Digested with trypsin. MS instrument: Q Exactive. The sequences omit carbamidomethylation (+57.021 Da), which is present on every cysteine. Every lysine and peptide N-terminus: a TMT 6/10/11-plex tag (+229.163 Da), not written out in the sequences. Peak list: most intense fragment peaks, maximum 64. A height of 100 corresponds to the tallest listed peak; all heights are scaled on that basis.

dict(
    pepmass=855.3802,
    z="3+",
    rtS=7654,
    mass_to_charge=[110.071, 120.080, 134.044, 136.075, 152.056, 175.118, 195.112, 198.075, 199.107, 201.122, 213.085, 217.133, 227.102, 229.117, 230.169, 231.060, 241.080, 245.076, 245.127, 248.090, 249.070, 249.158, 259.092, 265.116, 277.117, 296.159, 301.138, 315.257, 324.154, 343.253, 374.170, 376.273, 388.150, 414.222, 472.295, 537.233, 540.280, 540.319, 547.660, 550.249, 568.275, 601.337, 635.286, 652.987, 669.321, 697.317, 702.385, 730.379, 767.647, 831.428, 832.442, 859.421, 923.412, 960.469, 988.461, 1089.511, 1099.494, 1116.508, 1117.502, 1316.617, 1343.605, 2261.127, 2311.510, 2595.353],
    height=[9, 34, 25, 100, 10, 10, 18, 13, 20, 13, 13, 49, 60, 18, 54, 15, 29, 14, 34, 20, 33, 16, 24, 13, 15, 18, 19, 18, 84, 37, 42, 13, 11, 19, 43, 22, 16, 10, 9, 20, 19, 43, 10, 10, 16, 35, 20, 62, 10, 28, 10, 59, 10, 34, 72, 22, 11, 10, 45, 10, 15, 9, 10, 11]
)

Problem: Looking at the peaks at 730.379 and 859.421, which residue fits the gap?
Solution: Here the gap is 129.042, a match for glutamate (E) with its residue mass of 129.043.

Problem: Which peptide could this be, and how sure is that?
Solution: IEEEEQ(deam)EPEPPEPFEYIDD (high, 99%)

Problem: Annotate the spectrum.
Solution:
m/z 120.080: imm. F
m/z 134.044: y1
m/z 136.075: imm. Y
m/z 230.169: intact tag
m/z 231.060: y2-H2O
m/z 249.070: y2
m/z 315.257: a1
m/z 324.154: int(PEP)
m/z 343.253: b1
m/z 374.170: int(EPF)
m/z 472.295: b2
m/z 537.233: int(PFEY)
m/z 550.249: int(PEPPE)
m/z 568.275: int(PPEPF)
m/z 601.337: b3
m/z 697.317: int(PPEPFE)
m/z 702.385: a4
m/z 730.379: b4
m/z 831.428: a5
m/z 859.421: b5
m/z 960.469: a6
m/z 988.461: b6
m/z 1089.511: a7
m/z 1099.494: b7-H2O
m/z 1117.502: b7
m/z 1343.605: b9

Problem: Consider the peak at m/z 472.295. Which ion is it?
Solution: The signal at m/z 472.295 is annotated b2: the first 2 residues (IE), charge 1+.

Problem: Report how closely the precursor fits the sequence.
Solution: The calculated m/z is 855.3812, so the error is -1.1 ppm.

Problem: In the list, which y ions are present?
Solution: y1 and y2.

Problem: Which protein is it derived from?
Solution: 26S proteasome non-ATPase regulatory subunit 1 (PSMD1, Q99460), residues 935 to 953.